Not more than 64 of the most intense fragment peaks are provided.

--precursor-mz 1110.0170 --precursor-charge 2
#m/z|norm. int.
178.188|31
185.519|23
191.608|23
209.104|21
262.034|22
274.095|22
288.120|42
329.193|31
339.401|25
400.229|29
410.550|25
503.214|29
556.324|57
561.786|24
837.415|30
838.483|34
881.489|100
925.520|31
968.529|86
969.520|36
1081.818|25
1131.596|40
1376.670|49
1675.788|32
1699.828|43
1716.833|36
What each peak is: 881.49 [y9], 968.53 [y10], 556.32 [y6], 1376.67 [y14], 1699.83 [y17-NH3], 288.12 [b3], 1131.60 [y11], 1716.83 [y17], 329.19 [y3], 400.23 [y4], 503.21 [b6]
Peptide call: SEAAGSPDQGSTYSPAR(cit)GVAGPR (toss-up)
Neutral mass: 2218.019 Da

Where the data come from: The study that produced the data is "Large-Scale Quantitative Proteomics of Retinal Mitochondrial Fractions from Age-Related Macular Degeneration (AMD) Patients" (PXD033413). The biological material was derived from Homo sapiens. The sample: material: retinal pigment epithelium, organelle-enriched fraction; clinical group: early AMD (Minnesota Grading System stage 2). Proteolysis was carried out with trypsin. MS/MS acquired on Orbitrap Fusion Lumos.